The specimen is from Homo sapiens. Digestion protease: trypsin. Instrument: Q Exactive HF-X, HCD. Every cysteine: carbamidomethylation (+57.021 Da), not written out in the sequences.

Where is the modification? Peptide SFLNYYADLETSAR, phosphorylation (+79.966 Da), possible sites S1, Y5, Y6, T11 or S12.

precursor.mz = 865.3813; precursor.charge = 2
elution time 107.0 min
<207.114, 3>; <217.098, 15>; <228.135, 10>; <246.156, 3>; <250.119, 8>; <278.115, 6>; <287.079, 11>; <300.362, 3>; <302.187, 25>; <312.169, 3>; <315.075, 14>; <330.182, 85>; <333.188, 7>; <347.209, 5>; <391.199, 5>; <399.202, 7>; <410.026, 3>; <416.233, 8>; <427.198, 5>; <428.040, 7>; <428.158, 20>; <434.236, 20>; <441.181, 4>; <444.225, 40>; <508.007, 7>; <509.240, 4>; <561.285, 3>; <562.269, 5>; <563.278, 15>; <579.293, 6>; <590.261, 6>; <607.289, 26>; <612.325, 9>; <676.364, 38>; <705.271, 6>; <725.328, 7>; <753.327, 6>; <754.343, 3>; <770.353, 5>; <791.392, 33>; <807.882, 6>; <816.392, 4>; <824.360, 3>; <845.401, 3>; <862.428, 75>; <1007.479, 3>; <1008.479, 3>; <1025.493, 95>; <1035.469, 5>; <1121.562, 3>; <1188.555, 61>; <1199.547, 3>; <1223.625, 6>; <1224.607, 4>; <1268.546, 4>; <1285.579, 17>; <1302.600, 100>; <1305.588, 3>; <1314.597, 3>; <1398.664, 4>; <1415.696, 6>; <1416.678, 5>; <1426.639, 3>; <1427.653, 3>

Assigned site S1: S[+79.9663]FLNYYADLETSAR. S1 accounts for b3 at 428.158, y10 at 1188.555 and y11 at 1302.600, which Y5 cannot do. Placement on S1 fits y9 at 1025.493, y10 at 1188.555 and y11 at 1302.600; placement on Y6 does not. It is S1, and not T11, that fits y8 at 862.428, y9 at 1025.493 and y11 at 1302.600.

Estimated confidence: almost certain
Explained peaks: 1302.600 y11 | 1025.493 y9 | 330.182 b3-H3PO4 | 862.428 y8 | 1188.555 y10 | 444.225 b4-H3PO4 | 676.364 y6 | 791.392 y7 | 607.289 b5-H3PO4 | 428.158 b3 | 434.236 y4 | 1285.579 y11-NH3 | 563.278 y5 | 217.098 b2-H3PO4 | 315.075 b2 | 287.079 a2 | 228.135 int. LN | 250.119 int. NY-CO | 333.188 y3 | 278.115 int. NY | 705.271 b5 | 391.199 int. LNY | 770.353 b6-H3PO4 | 816.392 precursor-H3PO4 2+ | 1398.664 y12-NH3 | 441.181 int. NYY | 1007.479 y9-H2O | 1008.479 y9-H2O isotope | 845.401 y8-NH3 | 246.156 y2